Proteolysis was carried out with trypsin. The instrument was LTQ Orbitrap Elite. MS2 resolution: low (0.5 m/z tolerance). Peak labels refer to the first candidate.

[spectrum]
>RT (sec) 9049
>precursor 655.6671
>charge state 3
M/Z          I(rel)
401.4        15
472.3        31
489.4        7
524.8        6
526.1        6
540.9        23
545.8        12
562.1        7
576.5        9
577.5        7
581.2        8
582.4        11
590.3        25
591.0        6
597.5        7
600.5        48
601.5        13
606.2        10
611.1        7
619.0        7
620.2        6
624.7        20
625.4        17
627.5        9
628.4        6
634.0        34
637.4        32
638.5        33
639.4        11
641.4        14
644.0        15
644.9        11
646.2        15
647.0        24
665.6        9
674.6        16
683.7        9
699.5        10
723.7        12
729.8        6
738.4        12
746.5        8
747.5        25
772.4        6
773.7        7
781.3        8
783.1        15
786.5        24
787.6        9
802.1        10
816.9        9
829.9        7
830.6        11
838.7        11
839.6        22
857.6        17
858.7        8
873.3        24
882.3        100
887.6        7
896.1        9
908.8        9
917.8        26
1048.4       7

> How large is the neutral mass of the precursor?
1963.979 Da, i.e. (m/z − 1.00728) × 3.

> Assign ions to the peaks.
401.4 → y3
472.3 → y4
489.4 → b9-H2O^2
545.8 → b10-H2O^2
590.3 → b11^2
600.5 → y5
601.5 → y5 iso1
634.0 → b12^2
674.6 → b13-H2O^2
683.7 → b13^2
699.5 → y6
723.7 → y13^2
738.4 → b14-H2O^2
747.5 → b14^2
781.3 → y14^2
783.1 → b15^2
786.5 → y7
787.6 → y7 iso1
838.7 → y15^2
839.6 → b16^2 or y8-H2O
857.6 → y8
858.7 → y8 iso1
882.3 → y16^2
896.1 → b17^2
917.8 → y17^2

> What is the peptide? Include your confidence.
1) MASDDFGRDLASVQALLR: 0.99

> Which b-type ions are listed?
b11, b12, b13, b14, b15 and b17.